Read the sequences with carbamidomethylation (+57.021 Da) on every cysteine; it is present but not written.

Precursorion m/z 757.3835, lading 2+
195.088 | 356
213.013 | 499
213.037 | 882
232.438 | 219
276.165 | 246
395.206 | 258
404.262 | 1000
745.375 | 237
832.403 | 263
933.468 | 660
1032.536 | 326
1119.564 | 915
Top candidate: TVGHSVTSPEDTRK (good, 90%)
Molecular formula: C62H104N20O24
Explained intensity: 69%
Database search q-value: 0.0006
Neutral mass: 1512.752 Da
Labelled peaks:
195.088: GH internal
395.206: b4
404.262: y3
745.375: y6
832.403: y7
933.468: y8
1032.536: y9
1119.564: y10

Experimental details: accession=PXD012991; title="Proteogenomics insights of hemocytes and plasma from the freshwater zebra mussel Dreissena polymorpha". Taxon: Dreissena polymorpha. Proteins were subjected to digestion with trypsin. Instrument = Q Exactive.